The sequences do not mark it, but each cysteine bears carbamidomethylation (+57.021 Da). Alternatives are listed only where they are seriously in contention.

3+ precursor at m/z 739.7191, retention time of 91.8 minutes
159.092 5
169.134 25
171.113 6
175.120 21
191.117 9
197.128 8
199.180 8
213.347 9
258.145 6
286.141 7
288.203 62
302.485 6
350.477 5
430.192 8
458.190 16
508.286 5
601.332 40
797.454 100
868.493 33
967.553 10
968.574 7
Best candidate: GDDGLVSAVTYTAVAPVPTDLR - highly likely
Mods: none
Elemental formula: C97H157N25O34
Monoisotopic mass: 2216.1325 Da
Share of listed intensity explained: 86%
Bond coverage: 7 of 21
Neutral mass: 2216.135 Da
Order not fixed by the main ion series: G1-L5, V6-A13, P16-V17, P18-D20
Labelled peaks: 169.134 = internal-PV-CO | 171.113 = internal-GL | 175.120 = y1 | 197.128 = internal-PV | 258.145 = internal-VSA | 286.141 = internal-DGL | 288.203 = y2 | 430.192 = a5 | 458.190 = b5 | 601.332 = y5 | 797.454 = y7 | 868.493 = y8 | 967.553 = y9

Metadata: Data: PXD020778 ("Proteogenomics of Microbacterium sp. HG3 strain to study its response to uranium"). Source species: Microbacterium sp. Experimental condition: strain: HG3. Peptides were produced with trypsin as the protease. The spectra were recorded on Q Exactive HF.